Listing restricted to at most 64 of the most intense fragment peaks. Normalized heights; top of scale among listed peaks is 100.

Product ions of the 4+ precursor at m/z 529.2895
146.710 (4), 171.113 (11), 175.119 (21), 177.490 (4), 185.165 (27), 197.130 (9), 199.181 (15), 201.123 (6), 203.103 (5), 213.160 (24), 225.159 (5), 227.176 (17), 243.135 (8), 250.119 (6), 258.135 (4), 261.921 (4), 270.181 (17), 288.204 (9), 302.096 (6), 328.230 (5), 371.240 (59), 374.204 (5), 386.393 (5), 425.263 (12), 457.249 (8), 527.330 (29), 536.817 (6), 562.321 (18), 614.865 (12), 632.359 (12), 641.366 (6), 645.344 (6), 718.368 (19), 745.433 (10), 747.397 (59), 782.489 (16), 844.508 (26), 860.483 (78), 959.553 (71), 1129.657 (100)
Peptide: LLTEQDGEVGIVLGQHHIR
Probability: 99%
Molecular formula: C92H152N28O29
Calculated monoisotopic mass: 2113.1280 Da
Error: +0.4 ppm
Explained intensity: 67%
Bond coverage: 11 of 18
Protein's organism: Pseudomonas aeruginosa
Precursor neutral mass: 2113.129 Da
Residues whose order the peaks leave open: T3-E8, G14-Q15
Annotated peaks:
1129.657  y10
860.483  y7
959.553  y8
747.397  y6
185.165  int. IV-28
213.160  int. IV
175.119  y1
562.321  y4
270.181  int. VGI
227.176  b2
199.181  a2
614.865  y11^2
425.263  y3
171.113  int. GI
288.204  y2
302.096  int. DGE
536.817  y9^2
374.204  y6^2

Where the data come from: This one is from Pseudomonas aeruginosa BWHPSA046. Sample details: strain: PAO1; material: total cell lysate; extract: streptavidin enrichment of desthiobiotin-clicked proteins. The protease here was trypsin. Measured on Q Exactive Plus. The software merged each recognised isotope cluster into one peak at charge 1.